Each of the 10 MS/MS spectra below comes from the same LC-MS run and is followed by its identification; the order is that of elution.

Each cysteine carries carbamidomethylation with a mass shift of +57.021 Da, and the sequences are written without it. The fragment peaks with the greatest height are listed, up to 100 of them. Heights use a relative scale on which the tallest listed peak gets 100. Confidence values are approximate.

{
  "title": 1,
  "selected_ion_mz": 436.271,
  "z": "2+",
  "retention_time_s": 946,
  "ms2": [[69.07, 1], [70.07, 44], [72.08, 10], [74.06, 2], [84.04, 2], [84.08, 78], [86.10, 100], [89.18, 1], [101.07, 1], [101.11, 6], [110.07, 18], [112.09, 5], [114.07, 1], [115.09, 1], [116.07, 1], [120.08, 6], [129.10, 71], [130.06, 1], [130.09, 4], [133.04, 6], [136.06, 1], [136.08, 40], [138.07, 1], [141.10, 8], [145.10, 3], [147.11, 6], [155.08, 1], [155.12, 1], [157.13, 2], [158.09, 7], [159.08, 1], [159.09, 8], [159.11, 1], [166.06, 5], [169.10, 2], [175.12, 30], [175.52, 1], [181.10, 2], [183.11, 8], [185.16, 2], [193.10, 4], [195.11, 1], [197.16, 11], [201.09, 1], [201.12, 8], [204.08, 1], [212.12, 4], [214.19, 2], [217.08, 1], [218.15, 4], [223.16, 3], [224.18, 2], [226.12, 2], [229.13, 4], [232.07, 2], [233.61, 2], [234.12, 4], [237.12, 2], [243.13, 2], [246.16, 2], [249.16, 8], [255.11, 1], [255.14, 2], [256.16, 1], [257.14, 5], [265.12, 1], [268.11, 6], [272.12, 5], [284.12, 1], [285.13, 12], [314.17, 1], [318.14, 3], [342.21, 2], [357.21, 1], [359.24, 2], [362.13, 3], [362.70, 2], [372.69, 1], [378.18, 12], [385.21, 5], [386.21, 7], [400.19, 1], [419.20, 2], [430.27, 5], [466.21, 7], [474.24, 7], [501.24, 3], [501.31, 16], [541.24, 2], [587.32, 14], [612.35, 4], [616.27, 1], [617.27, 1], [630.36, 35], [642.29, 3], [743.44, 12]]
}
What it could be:
1. KIEAALAR (firm)
Fragment assignments: 84.04 E-H2O immonium, 84.08 K-NH3 immonium, 86.10 L/I immonium, 101.11 a1, 112.09 R-NH3 immonium, 158.09 y1-NH3, 175.12 y1, 214.19 a2, 224.18 b2-H2O, 229.13 y2-NH3, 246.16 y2, 256.16 int. AAL, 272.12 int. EAA, 314.17 int. IEA, 342.21 y3-NH3, 359.24 y3, 385.21 int. IEAA, 430.27 y4, 501.31 y5, 612.35 y6-H2O, 630.36 y6, 743.44 y7

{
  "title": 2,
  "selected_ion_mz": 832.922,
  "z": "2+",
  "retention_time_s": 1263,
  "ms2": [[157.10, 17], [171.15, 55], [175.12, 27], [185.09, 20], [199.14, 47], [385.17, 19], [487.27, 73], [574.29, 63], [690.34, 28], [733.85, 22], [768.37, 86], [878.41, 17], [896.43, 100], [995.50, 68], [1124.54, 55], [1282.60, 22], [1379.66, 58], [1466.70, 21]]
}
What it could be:
1. VVSPSAEVQGHSPSQR (firm)
Fragment assignments: 157.10 int. SP-CO, 171.15 a2, 175.12 y1, 185.09 int. SP, 199.14 b2, 385.17 int. PSAE, 487.27 y4, 574.29 y5, 690.34 y13 2+, 733.85 y14 2+, 768.37 y7, 878.41 y8-H2O, 896.43 y8, 995.50 y9, 1124.54 y10, 1282.60 y12, 1379.66 y13, 1466.70 y14

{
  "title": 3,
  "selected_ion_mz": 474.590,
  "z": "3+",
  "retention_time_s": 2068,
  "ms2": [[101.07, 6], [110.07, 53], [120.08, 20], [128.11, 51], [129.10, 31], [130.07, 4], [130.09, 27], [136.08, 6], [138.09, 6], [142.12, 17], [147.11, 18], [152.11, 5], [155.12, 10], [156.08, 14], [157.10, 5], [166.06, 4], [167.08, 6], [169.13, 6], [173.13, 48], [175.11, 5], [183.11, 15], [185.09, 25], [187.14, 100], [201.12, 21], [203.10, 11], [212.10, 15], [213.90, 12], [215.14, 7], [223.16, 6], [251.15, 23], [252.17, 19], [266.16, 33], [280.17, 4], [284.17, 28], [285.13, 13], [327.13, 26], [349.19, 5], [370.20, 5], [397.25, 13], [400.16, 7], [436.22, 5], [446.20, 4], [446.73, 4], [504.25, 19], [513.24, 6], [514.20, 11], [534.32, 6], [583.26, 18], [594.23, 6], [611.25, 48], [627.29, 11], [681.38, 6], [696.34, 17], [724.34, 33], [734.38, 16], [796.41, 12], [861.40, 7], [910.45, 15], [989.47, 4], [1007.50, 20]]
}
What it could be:
1. LTSIPNDFHIHK (firm)
Fragment assignments: 110.07 H immonium, 120.08 F immonium, 129.10 y1-H2O, 130.09 y1-NH3, 147.11 y1, 187.14 a2, 215.14 b2, 266.16 y2-H2O, 284.17 y2, 327.13 int. PND, 397.25 y3, 400.16 int. DFH, 446.73 y7-H2O 2+, 504.25 y8 2+, 513.24 int. DFHI, 514.20 int. NDFH, 534.32 y4, 611.25 int. PNDFH, 681.38 y5, 724.34 b7-NH3, 796.41 y6, 910.45 y7, 1007.50 y8

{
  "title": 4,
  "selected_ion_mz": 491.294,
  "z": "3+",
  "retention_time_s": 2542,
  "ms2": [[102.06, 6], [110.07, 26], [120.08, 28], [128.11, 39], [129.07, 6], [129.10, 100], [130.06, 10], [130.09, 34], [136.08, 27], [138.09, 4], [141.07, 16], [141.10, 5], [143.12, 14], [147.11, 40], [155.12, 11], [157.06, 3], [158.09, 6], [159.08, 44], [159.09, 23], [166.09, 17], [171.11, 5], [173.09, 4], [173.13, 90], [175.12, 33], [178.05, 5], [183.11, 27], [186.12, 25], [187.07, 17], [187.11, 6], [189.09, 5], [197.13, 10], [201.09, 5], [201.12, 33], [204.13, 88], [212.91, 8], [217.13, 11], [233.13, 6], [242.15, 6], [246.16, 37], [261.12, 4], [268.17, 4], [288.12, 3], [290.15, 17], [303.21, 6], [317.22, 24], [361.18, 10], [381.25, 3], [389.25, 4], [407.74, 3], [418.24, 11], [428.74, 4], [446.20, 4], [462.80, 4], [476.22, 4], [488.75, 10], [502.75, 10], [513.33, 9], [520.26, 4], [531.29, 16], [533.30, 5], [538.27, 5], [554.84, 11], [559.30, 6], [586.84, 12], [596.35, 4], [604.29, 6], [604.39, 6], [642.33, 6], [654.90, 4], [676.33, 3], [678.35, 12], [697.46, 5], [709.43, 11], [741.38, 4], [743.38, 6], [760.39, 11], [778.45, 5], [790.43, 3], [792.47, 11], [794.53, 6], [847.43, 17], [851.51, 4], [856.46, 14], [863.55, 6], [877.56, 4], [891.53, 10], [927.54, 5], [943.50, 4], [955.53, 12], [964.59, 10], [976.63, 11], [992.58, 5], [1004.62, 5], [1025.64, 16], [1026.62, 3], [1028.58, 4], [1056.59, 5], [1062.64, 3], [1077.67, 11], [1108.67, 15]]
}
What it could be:
1. VTVM[Oxidation]TARPGILIGK (firm)
Fragment assignments: 129.10 y1-H2O, 130.09 y1-NH3, 147.11 y1, 173.13 a2, 183.11 b2-H2O, 186.12 y2-H2O, 187.11 y2-NH3, 201.12 b2, 204.13 y2, 268.17 int. PGI, 317.22 y3, 381.25 int. PGIL, 462.80 y9 2+, 513.33 y10 2+, 554.84 y11-CH4SO 2+, 586.84 y11 2+, 697.46 y7, 1025.64 y10, 1108.67 y11-CH4SO

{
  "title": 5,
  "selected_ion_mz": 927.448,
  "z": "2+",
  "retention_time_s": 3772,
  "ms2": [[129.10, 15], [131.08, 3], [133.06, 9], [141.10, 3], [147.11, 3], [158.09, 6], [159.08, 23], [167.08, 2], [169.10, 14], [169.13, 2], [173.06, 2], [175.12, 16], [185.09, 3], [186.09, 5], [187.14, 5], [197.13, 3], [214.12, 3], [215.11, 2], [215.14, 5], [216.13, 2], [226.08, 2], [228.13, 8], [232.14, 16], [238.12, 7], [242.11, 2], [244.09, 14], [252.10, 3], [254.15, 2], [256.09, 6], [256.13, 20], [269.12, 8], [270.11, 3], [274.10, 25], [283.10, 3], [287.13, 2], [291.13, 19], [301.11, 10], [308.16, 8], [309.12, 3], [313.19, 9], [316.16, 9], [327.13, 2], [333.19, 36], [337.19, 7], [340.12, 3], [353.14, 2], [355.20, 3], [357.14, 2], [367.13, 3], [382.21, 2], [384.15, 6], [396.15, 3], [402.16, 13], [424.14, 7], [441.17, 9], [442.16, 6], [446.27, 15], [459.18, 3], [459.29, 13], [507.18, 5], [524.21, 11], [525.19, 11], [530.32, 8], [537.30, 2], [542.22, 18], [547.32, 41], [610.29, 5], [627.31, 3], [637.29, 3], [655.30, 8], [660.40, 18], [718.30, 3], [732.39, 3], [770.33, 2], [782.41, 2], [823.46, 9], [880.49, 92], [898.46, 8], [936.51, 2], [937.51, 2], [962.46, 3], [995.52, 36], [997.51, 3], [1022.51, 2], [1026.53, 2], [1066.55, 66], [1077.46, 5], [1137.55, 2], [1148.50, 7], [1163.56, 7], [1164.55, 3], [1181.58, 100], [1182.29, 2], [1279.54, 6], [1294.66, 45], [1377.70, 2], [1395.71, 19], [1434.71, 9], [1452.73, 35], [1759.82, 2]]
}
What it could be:
1. TGDQGTIDADGYITITGR (firm)
Fragment assignments: 131.08 a2, 158.09 y1-NH3, 159.08 b2, 173.06 int. GD, 175.12 y1, 186.09 int. QG, 187.14 int. TI-CO, 197.13 int. TI-H2O, 215.11 y2-NH3, 215.14 int. TI, 232.14 y2, 244.09 int. DQ, 256.09 b3-H2O, 269.12 int. QGT-H2O, 274.10 b3, 287.13 int. QGT, 301.11 int. GDQ, 316.16 y3-NH3, 333.19 y3, 384.15 b4-H2O, 402.16 b4, 441.17 b5-H2O, 442.16 b5-NH3, 446.27 y4, 459.18 b5, 542.22 b6-H2O, 547.32 y5, 655.30 b7-H2O, 660.40 y6, 770.33 b8-H2O, 823.46 y7, 880.49 y8, 995.52 y9, 1066.55 y10, 1163.56 y11-H2O, 1164.55 y11-NH3, 1181.58 y11, 1294.66 y12, 1377.70 y13-H2O, 1395.71 y13, 1434.71 y14-H2O, 1452.73 y14

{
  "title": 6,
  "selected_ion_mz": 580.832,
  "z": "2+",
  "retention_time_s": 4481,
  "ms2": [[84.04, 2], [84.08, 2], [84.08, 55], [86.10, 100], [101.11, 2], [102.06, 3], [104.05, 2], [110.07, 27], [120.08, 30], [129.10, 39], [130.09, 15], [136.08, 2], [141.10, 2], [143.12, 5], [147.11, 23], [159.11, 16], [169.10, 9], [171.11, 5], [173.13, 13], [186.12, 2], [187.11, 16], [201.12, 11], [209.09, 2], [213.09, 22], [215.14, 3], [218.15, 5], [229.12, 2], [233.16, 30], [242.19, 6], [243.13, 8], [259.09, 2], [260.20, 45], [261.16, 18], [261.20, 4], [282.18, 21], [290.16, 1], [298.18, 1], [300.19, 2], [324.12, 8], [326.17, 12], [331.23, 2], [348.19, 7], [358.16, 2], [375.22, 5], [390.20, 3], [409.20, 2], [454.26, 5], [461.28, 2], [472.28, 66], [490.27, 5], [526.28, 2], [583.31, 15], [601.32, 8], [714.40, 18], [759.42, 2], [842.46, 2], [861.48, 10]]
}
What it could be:
1. VSLFIEPDIK (firm)
Fragment assignments: 84.04 E-H2O immonium, 84.08 K-NH3 immonium, 86.10 L/I immonium, 101.11 K immonium, 102.06 E immonium, 120.08 F immonium, 129.10 y1-H2O, 130.09 y1-NH3, 147.11 y1, 159.11 a2, 169.10 b2-H2O, 173.13 int. SL-CO, 187.11 b2, 201.12 int. SL, 213.09 int. PD, 215.14 int. IE-CO, 229.12 int. DI, 233.16 int. LF-CO, 242.19 y2-H2O, 243.13 int. IE, 260.20 y2, 261.16 int. LF, 282.18 b3-H2O, 300.19 b3, 326.17 int. PDI, 348.19 int. SLF, 375.22 y3, 390.20 int. FIE, 454.26 y4-H2O, 461.28 int. SLFI, 472.28 y4, 583.31 y5-H2O, 601.32 y5, 714.40 y6, 861.48 y7

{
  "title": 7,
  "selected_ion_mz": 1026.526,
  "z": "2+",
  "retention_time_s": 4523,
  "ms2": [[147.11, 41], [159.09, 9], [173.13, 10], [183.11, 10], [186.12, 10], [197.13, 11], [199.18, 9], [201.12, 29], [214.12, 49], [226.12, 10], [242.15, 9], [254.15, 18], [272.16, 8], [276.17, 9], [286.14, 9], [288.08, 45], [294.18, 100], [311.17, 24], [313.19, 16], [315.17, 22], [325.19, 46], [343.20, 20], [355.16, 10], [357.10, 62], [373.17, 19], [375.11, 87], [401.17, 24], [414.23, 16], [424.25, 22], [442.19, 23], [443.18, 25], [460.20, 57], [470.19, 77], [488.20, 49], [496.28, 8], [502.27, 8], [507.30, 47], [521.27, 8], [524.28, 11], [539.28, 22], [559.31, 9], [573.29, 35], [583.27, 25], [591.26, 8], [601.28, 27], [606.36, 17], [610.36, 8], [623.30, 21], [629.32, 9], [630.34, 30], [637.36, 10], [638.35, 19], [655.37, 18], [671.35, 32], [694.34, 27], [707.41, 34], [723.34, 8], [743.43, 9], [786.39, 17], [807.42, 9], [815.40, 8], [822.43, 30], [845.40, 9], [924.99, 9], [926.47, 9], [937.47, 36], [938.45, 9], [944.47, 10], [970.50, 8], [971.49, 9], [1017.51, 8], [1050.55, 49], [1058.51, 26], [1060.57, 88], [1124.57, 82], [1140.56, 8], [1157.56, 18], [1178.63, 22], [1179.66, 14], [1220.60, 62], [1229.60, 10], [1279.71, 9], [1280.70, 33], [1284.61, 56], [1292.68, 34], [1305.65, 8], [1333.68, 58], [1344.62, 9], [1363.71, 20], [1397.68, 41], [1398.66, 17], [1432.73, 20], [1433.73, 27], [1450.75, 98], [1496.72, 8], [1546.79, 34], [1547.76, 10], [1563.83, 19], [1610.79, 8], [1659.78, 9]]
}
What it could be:
1. AGITVNVICPGYIATEM[Oxidation]VK (firm)
Fragment assignments: 147.11 y1, 242.15 b3, 325.19 b4-H2O, 343.20 b4, 424.25 b5-H2O, 539.28 b6-NH3, 559.31 y5-CH4SO, 623.30 y5, 630.34 y6-CH4SO, 637.36 b7-H2O, 638.35 b7-NH3, 655.37 b7, 694.34 y6, 743.43 y7-CH4SO, 807.42 y7, 970.50 y8, 1017.51 parent-H2O 2+, 1060.57 y10-CH4SO, 1124.57 y10, 1220.60 y11-CH4SO, 1284.61 y11, 1333.68 y12-CH4SO, 1397.68 y12, 1496.72 y13, 1546.79 y14-CH4SO, 1610.79 y14

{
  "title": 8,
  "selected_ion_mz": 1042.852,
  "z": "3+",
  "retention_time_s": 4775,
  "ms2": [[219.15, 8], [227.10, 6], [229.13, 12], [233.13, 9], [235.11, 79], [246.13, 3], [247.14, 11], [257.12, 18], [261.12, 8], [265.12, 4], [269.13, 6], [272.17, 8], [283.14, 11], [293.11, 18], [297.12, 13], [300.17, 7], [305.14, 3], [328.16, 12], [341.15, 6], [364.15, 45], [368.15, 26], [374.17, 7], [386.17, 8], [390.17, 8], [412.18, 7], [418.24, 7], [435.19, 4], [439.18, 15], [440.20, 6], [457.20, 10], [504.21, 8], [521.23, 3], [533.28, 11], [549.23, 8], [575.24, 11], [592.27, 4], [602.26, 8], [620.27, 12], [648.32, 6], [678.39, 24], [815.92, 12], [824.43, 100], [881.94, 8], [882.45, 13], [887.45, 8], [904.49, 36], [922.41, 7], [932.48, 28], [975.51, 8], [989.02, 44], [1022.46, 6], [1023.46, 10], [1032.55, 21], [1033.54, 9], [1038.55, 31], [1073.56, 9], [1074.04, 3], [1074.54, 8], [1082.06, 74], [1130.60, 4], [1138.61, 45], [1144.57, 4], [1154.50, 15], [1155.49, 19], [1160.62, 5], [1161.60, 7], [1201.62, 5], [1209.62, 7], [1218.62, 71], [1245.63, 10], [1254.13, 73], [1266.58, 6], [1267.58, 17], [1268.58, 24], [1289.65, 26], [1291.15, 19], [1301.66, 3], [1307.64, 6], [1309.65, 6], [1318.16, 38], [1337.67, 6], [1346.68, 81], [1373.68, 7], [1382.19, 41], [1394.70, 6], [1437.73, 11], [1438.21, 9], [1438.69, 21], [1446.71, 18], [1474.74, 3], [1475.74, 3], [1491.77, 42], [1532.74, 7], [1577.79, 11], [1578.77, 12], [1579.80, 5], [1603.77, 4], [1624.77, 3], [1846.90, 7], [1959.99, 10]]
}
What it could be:
1. AYEAGGAACLSVLTDRPSFQGAPEFLTAAR (firm)
Fragment assignments: 227.10 int. PE, 229.13 y2-NH3, 235.11 b2, 257.12 int. QGA, 265.12 int. YE-CO, 293.11 int. YE, 300.17 y3-NH3, 364.15 b3, 374.17 int. PEF, 418.24 y4, 435.19 b4, 521.23 a6, 549.23 b6, 592.27 a7, 602.26 b7-H2O, 620.27 b7, 678.39 y6, 815.92 y15-NH3 2+, 824.43 y15 2+, 881.94 y16 2+, 887.45 y8-NH3, 904.49 y8, 932.48 y17 2+, 975.51 y9, 989.02 y18 2+, 1032.55 y10, 1038.55 y19 2+, 1073.56 y20-NH3 2+, 1082.06 y20 2+, 1138.61 y21 2+, 1160.62 y11, 1209.62 y22-H2O 2+, 1218.62 y22 2+, 1245.63 y23-NH3 2+, 1254.13 y23 2+, 1289.65 y24 2+, 1309.65 y25-NH3 2+, 1318.16 y25 2+, 1337.67 y26-H2O 2+, 1346.68 y26 2+, 1373.68 y27-NH3 2+, 1382.19 y27 2+, 1394.70 y13, 1437.73 y28-H2O 2+, 1438.21 y28-NH3 2+, 1446.71 y28 2+, 1474.74 y14-NH3, 1475.74 y14-NH3 iso1, 1491.77 y14, 1846.90 y17-NH3, 1959.99 y18-NH3

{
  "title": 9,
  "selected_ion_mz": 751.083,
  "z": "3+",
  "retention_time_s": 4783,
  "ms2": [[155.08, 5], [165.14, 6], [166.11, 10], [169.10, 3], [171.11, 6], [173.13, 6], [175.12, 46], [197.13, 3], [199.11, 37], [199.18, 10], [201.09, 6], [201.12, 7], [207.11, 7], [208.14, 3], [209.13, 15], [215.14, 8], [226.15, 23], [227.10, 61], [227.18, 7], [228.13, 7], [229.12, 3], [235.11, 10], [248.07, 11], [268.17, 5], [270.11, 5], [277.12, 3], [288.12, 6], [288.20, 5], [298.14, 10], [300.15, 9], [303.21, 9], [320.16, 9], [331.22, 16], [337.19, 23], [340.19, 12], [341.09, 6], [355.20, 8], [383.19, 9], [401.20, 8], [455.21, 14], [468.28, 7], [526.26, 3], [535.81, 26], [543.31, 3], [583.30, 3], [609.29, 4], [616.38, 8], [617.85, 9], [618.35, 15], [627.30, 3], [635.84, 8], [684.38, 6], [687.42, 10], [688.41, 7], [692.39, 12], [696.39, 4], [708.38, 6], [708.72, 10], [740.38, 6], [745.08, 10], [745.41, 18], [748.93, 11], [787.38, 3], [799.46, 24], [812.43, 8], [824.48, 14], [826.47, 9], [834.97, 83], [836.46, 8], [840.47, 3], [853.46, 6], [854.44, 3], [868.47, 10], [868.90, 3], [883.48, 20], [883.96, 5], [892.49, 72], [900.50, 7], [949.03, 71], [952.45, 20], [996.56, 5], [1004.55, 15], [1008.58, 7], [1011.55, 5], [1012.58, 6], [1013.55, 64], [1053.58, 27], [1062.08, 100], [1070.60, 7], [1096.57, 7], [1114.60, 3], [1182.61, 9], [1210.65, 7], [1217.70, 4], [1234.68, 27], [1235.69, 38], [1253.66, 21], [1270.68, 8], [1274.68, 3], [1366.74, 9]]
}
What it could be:
1. KPEIDATLIAEGIAQQLERR (firm)
Fragment assignments: 166.11 y2 2+, 169.10 b3-H2O 2+, 171.11 int. GI, 175.12 y1, 197.13 int. TL-H2O, 199.11 int. PE-CO, 199.18 int. LI-CO, 201.09 int. AE, 201.12 int. ID-CO, 208.14 b2-H2O, 209.13 b2-NH3, 215.14 int. TL, 226.15 b2, 227.10 int. PE, 227.18 int. LI, 229.12 int. ID, 270.11 int. DAT-H2O, 288.12 int. DAT, 300.15 int. IDA, 331.22 y2, 337.19 b3-H2O, 340.19 int. PEI, 355.20 b3, 401.20 int. IDAT, 455.21 int. PEID, 468.28 b4, 535.81 y9 2+, 583.30 b5, 635.84 y11 2+, 684.38 y5-NH3, 692.39 y12 2+, 745.08 parent-H2O 3+, 745.41 parent-NH3 3+, 748.93 y13 2+, 799.46 y14 2+, 812.43 y6-NH3, 826.47 y15-NH3 2+, 834.97 y15 2+, 868.47 b8, 883.48 y7-NH3, 883.96 y16-NH3 2+, 892.49 y16 2+, 900.50 y7, 949.03 y17 2+, 996.56 y8-NH3, 1004.55 y18-H2O 2+, 1013.55 y18 2+, 1053.58 y9-NH3, 1062.08 y19 2+, 1070.60 y9, 1182.61 y10-NH3, 1253.66 y11-NH3, 1270.68 y11, 1366.74 y12-NH3

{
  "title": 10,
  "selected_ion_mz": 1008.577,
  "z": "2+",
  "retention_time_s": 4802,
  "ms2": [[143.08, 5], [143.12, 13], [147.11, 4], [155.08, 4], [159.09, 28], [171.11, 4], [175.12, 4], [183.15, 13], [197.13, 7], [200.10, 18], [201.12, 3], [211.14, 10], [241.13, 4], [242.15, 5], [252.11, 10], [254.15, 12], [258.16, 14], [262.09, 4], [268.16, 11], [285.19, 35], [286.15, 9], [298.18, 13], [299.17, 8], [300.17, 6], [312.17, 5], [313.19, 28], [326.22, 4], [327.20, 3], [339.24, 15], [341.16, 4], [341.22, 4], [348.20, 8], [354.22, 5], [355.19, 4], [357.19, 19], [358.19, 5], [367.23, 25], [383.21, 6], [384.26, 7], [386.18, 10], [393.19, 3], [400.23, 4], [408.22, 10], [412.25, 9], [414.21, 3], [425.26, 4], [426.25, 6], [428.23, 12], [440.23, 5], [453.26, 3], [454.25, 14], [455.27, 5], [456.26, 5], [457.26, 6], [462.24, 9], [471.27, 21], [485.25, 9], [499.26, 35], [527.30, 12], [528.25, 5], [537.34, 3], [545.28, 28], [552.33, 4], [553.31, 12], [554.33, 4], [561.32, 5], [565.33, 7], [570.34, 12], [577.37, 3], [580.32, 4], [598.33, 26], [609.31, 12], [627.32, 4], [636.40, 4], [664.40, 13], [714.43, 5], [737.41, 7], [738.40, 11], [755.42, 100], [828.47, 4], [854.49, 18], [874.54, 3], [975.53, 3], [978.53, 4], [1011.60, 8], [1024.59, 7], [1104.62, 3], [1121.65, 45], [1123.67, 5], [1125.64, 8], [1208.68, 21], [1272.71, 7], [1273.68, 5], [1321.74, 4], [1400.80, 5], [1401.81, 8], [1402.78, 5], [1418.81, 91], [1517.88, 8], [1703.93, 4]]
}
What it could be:
1. AAGIWVPISPGIVPIHNFK (firm)
Fragment assignments: 143.08 b2, 143.12 int. GI-CO, 147.11 y1, 155.08 int. PG, 159.09 W immonium, 171.11 int. GI, 183.15 int. PI-CO, 197.13 int. VP, 200.10 b3, 201.12 int. IS, 211.14 int. PI, 242.15 int. AGI, 252.11 int. HN, 258.16 int. WV-CO, 268.16 int. PGI, 285.19 a4, 286.15 int. WV, 298.18 int. PIS, 300.17 int. IW, 313.19 b4, 348.20 int. PIH, 355.19 int. ISPG, 357.19 int. GIW, 367.23 int. PGIV, 383.21 int. WVP, 408.22 y3, 428.23 int. AGIW, 456.26 int. GIWV, 462.24 int. PIHN, 471.27 a5, 499.26 b5, 545.28 y4, 565.33 int. PISPGI, 570.34 a6, 577.37 int. PGIVPI, 580.32 b6-H2O, 598.33 b6, 609.31 int. PIHNF, 738.40 y6-NH3, 755.42 y6, 854.49 y7, 1024.59 y9, 1104.62 y10-NH3, 1121.65 y10, 1208.68 y11, 1400.80 y13-H2O, 1401.81 y13-H2O iso1, 1418.81 y13, 1517.88 y14

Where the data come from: Source species: Hyphomicrobium sp. MC8b. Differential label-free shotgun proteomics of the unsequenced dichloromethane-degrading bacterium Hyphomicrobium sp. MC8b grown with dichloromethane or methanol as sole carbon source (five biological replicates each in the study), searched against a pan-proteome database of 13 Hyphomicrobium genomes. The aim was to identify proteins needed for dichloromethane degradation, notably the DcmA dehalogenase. Recorded for this sample: strain: MC8b; material: cells; medium: mineral minimal medium; time: exponential phase; genome: PRJEB40967. Peptides were generated by digestion with trypsin. Tandem mass spectra were obtained on Q Exactive HF.